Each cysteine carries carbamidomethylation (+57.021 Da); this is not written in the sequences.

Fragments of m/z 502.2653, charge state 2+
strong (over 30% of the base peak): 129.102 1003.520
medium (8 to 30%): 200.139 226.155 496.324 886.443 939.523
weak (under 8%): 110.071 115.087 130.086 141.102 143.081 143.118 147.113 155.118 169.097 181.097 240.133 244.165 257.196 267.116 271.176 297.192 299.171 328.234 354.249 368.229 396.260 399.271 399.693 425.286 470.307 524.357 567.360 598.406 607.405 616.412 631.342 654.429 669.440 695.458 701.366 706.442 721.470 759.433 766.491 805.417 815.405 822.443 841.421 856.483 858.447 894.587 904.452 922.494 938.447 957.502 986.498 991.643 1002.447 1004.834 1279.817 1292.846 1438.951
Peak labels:
181.097: b2-CH4SO+
399.693: b7-NH3++
631.342: y6+
701.366: b6+
759.433: y7+
815.405: b7+
822.443: b8-CH4SO+
856.483: y8+
858.447: a8+
886.443: b8+
1003.520: parent+
Putative peptide: M(ox)PKAEKNAV (0.90)
PTMs: oxidation on M1
Formula: C42H74N12O14S
Calculated mass: 1002.5168 Da
Mass error: -0.8 ppm
Matched intensity: 21%

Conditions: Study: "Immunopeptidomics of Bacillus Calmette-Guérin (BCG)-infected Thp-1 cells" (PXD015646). Conditions of this sample: organism: Homo sapiens infected with Mycobacterium bovis BCG; strain: THP-1; material: macrophage-like cells (PMA-differentiated); treatment: infection with BCG-GFP; extract: HLA class I-bound peptides (W6/32 immunoprecipitation); fraction: pooled even HPLC fractions. Protease digestion: not performed. Mass spectrometer used: Orbitrap Fusion Lumos.